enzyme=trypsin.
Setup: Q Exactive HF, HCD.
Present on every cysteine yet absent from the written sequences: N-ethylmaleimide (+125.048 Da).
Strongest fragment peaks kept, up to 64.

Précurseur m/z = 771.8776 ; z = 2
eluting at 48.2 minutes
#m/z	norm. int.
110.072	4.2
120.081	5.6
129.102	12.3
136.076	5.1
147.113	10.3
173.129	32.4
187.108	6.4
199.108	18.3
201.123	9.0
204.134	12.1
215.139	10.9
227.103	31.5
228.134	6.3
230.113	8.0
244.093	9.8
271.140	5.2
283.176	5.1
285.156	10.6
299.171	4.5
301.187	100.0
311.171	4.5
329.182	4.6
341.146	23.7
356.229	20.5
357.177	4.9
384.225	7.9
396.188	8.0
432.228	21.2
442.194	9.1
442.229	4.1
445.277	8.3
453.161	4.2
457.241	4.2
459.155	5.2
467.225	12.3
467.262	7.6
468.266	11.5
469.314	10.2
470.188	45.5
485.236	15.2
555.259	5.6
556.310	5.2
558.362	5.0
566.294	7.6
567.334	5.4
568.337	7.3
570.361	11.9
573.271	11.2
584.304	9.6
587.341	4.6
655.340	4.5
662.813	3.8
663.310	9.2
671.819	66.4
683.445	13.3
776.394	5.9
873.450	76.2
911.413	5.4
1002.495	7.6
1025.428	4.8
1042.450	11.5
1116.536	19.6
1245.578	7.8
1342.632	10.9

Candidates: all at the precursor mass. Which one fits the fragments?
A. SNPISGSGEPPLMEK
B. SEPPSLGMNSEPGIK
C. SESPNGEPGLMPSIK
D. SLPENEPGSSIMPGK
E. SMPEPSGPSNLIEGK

Choice D, SLPENEPGSSIMPGK. Matching the b and y ions to the spectrum gives 1 for A, 1 for B, 1 for C, 13 for D and 2 for E.

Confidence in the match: near certain
Identified fragments: y1-H2O = 129.102 | y1 = 147.113 | a2 = 173.129 | y2-NH3 = 187.108 | int. PE-CO = 199.108 | b2 = 201.123 | y2 = 204.134 | int. PE = 227.103 | int. EN = 244.093 | y3-H2O = 283.176 | y3 = 301.187 | int. PEN = 341.146 | y4 = 432.228 | int. PGSSI = 442.229 | int. PENE = 470.188 | int. PGSSIM = 573.271 | y13-H2O^2 = 662.813 | y13-NH3^2 = 663.310 | y13^2 = 671.819 | y8 = 776.394 | y9 = 873.450 | b9 = 911.413 | y10 = 1002.495 | y11 = 1116.536 | y12 = 1245.578 | y13 = 1342.632